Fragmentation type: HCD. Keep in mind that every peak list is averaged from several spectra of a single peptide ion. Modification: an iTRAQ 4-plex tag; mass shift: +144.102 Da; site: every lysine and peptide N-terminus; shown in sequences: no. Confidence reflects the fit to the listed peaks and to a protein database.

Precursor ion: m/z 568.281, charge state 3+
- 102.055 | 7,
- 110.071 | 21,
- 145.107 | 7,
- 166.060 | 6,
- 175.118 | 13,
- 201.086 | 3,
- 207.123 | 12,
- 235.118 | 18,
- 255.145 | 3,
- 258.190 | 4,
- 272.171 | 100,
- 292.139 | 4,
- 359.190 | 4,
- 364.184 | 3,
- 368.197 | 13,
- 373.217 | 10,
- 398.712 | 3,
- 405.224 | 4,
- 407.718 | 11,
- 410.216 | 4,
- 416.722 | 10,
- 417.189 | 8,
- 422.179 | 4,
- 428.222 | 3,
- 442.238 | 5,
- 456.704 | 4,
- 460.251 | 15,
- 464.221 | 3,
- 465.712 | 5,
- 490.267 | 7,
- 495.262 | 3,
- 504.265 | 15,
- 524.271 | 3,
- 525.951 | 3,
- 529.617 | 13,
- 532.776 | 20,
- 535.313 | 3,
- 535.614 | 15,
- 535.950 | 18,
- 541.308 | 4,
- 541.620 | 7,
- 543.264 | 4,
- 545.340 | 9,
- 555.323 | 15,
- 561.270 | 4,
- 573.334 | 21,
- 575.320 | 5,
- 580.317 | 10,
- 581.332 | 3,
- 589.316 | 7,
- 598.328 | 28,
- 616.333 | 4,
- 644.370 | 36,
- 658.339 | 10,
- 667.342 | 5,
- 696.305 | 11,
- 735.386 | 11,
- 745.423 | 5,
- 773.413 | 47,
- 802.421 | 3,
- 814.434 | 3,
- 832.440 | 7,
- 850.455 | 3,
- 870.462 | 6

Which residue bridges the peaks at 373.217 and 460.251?
The match is serine (S): gap 87.034, residue mass 87.032.

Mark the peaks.
y1 +R: 175.118
y2 +P: 272.171
y6: 696.305
y7^2+ +H: 417.189
y8^2+ +P: 465.712
b1 +L: 258.190
b2 +D: 373.217
b3 +S: 460.251
b4 +L: 573.334
b5 +A: 644.370
b6 +E: 773.413
b7 +P: 870.462
b8^2+ +H: 504.265
b9^2+ +G: 532.776
b10^2+ +L: 589.316
y2-NH3: 255.145
y4-H3PO4: 428.222
y5-H3PO4: 541.308
y6-H3PO4: 598.328
y7-H3PO4: 735.386
y7-H3PO4^2+: 368.197
y8-H3PO4: 832.440
y8-H3PO4^2+: 416.722
y8-H2O^2+: 456.704
b3-H2O: 442.238
b4-H2O: 555.323
b8-H2O^2+: 495.262
b10-H2O^2+: 580.317
b12-H3PO4^2+: 667.342
a4: 545.340
a6: 745.423
parent-H3PO4^3+: 535.614
internal AE: 201.086
internal PH-CO: 207.123
internal PH: 235.118
internal PHG: 292.139
internal PHGL: 405.224
imm(E): 102.055
imm(H): 110.071
tag ion: 145.107
parent-H3PO4^3+ M+1: 535.950

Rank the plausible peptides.
LDSLAEPHGLSS(+79.97)PR (90%); or LDSLAEPHGLS(+79.97)SPR (5%)

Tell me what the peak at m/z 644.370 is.
m/z 644.370 is identified as b5, representing the first 5 residues (LDSLA), charge 1+.

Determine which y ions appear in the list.
y1, y2, y6, y7 and y8.